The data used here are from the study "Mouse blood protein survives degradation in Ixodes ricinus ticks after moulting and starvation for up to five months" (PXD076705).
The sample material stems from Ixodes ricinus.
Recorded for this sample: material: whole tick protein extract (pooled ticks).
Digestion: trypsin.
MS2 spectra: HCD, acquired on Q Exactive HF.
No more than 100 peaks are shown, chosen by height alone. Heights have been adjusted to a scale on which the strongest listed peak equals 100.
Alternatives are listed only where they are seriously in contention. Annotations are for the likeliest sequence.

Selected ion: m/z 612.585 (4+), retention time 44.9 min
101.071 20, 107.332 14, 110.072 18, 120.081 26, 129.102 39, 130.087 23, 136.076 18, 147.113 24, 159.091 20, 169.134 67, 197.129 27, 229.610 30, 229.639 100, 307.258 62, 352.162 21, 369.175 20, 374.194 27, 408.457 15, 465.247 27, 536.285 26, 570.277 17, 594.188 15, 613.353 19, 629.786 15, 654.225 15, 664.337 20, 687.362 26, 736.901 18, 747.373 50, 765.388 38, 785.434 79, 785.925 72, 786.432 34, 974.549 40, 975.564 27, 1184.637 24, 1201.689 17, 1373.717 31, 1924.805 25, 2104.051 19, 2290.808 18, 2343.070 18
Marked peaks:
y14^2+ 785.434
int. PV-CO 169.134
b7-H2O 747.373
y8 974.549
y1-H2O 129.102
b7 765.388
y12 1373.717
b7-H2O^2+ 374.194
b4 465.247
int. PV 197.129
b5 536.285
y12^2+ 687.362
y1 147.113
y10-NH3 1184.637
y1-NH3 130.087
b3 352.162
b6 664.337
int. PVGD 369.175
Imm-Q 101.071
y13^2+ 736.901
Imm-H 110.072
y10 1201.689
Sequences that fit: {"VDHLAQTLPVGDQVETLQDLKK": "secure, 99%"}
Monoisotopic mass: 2446.3068 Da; Matched intensity: 54%; Bond coverage: 11 of 21; Precursor neutral mass: 2446.311 Da